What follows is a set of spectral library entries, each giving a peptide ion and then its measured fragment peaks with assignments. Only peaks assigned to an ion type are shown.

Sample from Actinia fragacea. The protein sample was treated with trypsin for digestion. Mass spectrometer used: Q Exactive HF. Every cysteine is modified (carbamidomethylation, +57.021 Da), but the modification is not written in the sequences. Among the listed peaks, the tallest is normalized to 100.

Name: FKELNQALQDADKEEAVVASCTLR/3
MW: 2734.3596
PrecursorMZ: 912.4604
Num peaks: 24
120.080 30 imm(F)
175.118 20 y1
187.144 26 internal-TL-28
215.138 30 internal-TL
276.170 48 b2
405.209 25 b3
518.294 19 b4
636.310 27 y5
707.347 97 y6
806.413 100 y7
880.419 25 b15^2+
905.482 56 y8
915.933 35 b16^2+
952.962 25 y17^2+
976.520 91 y9
988.486 44 y18^2+
1044.011 26 y19-17^2+
1052.508 19 y19^2+
1105.557 53 y10
1109.537 41 y20^2+
1221.587 31 y22-18^2+
1230.595 57 y22^2+
1234.601 50 y11
1373.664 29 b12
Probability correct: 0.99

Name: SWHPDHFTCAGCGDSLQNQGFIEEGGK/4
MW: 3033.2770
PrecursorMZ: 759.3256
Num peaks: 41
101.071 29 imm(Q)
110.071 28 imm(H)
120.081 24 imm(F)
129.102 11 y1-18
133.043 8 imm(C(cam))
243.108 18 internal-QN
246.123 11 a2
261.155 37 y3
274.117 10 b2
372.187 13 y4-18
390.197 30 y4
393.166 8 b3-18
411.177 44 b3
501.228 15 y5-18
519.239 48 y5
584.733 8 b9^2+
594.784 8 y11-18^2+
620.250 12 b10^2+
632.322 46 y6
648.763 16 b11^2+
649.263 16 b11^2+ 13C
728.778 12 b12^2+
729.278 16 b12^2+ 13C
757.285 8 b13^2+
779.387 19 y7
814.800 37 b14^2+
836.411 100 y8
849.311 45 b15-18^2+
858.317 51 b15^2+
905.852 7 b16-18^2+
907.380 9 b7
914.859 10 b16^2+
947.445 21 y9-17
964.474 14 y9
978.886 9 b17^2+
1061.485 12 y10-17
1078.514 34 y10
1189.544 14 y11-17
1206.563 8 y11
1239.500 11 b10
1296.512 8 b11
Probability correct: 0.99

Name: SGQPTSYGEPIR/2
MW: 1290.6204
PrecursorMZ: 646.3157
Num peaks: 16
101.071 46 imm(Q)
136.075 12 imm(Y)
145.060 23 b2
171.112 8 internal-PT-28
175.118 15 y1
186.086 9 internal-GQ
199.107 8 internal-PT
273.118 16 b3
385.252 16 y3
510.258 19 y9^2+
565.282 12 y10-18^2+
571.316 25 y5
734.379 17 y6
821.407 28 y7
922.455 30 y8
1019.510 100 y9
Probability correct: 0.99

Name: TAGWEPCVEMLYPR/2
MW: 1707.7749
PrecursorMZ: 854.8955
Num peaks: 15
136.075 5 imm(Y)
159.091 18 imm(W)
173.091 5 b2
272.171 8 y2
357.159 5 internal-PCV
373.149 5 internal-GWE
435.231 7 y3
527.227 5 b5-18
545.233 13 b5
582.777 12 y9^2+
679.357 5 y5
808.393 6 y6
1067.493 7 y8
1164.547 100 y9
1293.587 20 y10
Probability correct: 0.99